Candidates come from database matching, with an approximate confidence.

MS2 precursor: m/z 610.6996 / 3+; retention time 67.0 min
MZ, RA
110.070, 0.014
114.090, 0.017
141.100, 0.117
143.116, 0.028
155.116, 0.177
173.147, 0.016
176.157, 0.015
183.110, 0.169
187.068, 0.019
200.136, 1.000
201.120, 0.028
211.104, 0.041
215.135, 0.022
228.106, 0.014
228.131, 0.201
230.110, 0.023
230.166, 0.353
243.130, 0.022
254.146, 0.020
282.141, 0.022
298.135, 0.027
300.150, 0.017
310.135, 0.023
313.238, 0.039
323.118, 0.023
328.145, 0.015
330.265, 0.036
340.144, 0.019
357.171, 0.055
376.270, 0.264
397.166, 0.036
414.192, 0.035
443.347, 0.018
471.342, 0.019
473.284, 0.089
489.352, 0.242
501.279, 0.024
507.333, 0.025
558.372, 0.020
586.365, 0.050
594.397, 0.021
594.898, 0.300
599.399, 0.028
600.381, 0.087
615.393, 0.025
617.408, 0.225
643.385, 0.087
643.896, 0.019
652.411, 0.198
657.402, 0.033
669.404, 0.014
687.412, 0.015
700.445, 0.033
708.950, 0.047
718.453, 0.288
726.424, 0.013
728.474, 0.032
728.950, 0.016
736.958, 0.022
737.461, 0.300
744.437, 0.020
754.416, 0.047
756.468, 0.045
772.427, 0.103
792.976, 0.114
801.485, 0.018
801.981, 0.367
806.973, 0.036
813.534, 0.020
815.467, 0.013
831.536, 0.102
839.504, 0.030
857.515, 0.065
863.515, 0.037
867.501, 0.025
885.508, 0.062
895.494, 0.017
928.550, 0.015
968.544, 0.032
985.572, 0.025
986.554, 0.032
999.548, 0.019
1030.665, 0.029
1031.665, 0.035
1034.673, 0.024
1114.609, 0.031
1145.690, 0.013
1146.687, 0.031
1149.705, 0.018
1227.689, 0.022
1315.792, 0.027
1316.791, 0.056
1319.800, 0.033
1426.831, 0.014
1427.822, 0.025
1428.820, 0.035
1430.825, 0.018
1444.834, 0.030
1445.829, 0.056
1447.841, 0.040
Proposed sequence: NIEGIDK(+229.16)LTQLK(+229.16) (confidence 99%)
Theoretical neutral mass: 1829.1028 Da
Mass error: -14.1 ppm
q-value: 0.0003
Protein: Protein phosphatase 1 regulatory subunit 7 (Ppp1r7, Q3UM45)
Residues the ladder does not order: N1-I2
Peak annotations: 187.068 is internal-EG; 200.136 is a2; 211.104 is b2-NH3; 215.135 is internal-LT; 228.131 is b2; 230.110 is internal-TQ; 230.166 is tag ion; 243.130 is internal-IE; 282.141 is internal-IEG-H2O; 300.150 is internal-IEG; 340.144 is b3-NH3; 357.171 is b3; 376.270 is y1; 397.166 is b4-NH3; 414.192 is b4; 471.342 is y2-H2O; 473.284 is internal-DK(+229.16); 489.352 is y2; 586.365 is internal-IDK(+229.16); 594.898 is y6 2+; 599.399 is y3-H2O; 600.381 is y3-NH3; 617.408 is y3; 643.385 is internal-GIDK(+229.16); 643.896 is y7-NH3 2+; 652.411 is y7 2+; 687.412 is internal-DK(+229.16)LT; 700.445 is y4-H2O; 708.950 is y8 2+; 718.453 is y4; 728.950 is y9-NH3 2+; 737.461 is y9 2+; 792.976 is y10-H2O 2+; 801.981 is y10 2+; 813.534 is y5-H2O; 831.536 is y5; 999.548 is b7

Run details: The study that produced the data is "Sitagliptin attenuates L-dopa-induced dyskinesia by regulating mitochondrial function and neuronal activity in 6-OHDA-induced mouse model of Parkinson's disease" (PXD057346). The analysed material came from Mus musculus. Peptides were produced with trypsin as the protease. Mass spectrometer: Orbitrap Exploris 240. Fragmentation method: HCD.